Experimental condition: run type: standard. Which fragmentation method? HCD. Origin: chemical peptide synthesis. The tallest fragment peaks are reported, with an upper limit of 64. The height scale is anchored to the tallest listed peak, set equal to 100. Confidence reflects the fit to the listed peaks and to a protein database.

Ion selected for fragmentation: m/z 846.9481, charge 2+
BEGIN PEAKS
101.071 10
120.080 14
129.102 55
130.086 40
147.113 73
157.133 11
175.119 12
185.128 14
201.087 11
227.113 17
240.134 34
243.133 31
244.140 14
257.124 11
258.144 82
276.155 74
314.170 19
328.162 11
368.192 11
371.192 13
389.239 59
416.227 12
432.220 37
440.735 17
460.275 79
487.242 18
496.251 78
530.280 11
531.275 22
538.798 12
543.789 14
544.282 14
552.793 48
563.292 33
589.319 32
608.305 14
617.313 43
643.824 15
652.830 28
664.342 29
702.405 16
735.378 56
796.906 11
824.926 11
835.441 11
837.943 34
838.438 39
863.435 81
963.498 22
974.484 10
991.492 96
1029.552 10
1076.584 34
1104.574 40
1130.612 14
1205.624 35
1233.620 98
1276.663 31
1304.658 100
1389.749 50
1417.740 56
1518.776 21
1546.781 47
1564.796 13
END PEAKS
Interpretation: SRTAFTAQQLEALEK (99%)
Mods: none | Formula: C73H121N21O25 | Calculated monoisotopic mass: 1691.8842 Da | Explained intensity: 92% | Observed mass: 1691.882 Da
Ions assigned: 101.071 [immonium Q]; 120.080 [immonium F]; 129.102 [y1-H2O+]; 130.086 [y1-NH3+]; 147.113 [y1+]; 157.133 [internal AL-CO]; 185.128 [internal AL]; 201.087 [internal EA]; 227.113 [b2-NH3+]; 243.133 [internal LE]; 244.140 [b2+]; 257.124 [internal QQ]; 258.144 [y2-H2O+]; 276.155 [y2+]; 314.170 [internal LEA]; 328.162 [b3-NH3+]; 368.192 [b7++]; 371.192 [internal QLE]; 389.239 [y3+]; 416.227 [b4+]; 432.220 [b8++]; 460.275 [y4+]; 487.242 [b9-H2O++]; 496.251 [b9++]; 543.789 [b10-H2O++]; 544.282 [b10-NH3++]; 552.793 [b10++]; 563.292 [b5+]; 589.319 [y5+]; 608.305 [b11-H2O++]; 617.313 [b11++]; 643.824 [b12-H2O++]; 652.830 [b12++]; 664.342 [b6+]; 702.405 [y6+]; 735.378 [b7+]; 835.441 [a8+]; 837.943 [precursor-H2O++]; 838.438 [precursor-NH3++]; 863.435 [b8+]; 963.498 [a9+]; 991.492 [b9+]; 1029.552 [y9+]; 1076.584 [a10+]; 1104.574 [b10+]; 1130.612 [y10+]; 1205.624 [a11+]; 1233.620 [b11+]; 1276.663 [a12+]; 1304.658 [b12+]; 1389.749 [a13+]; 1417.740 [b13+]; 1546.781 [b14+]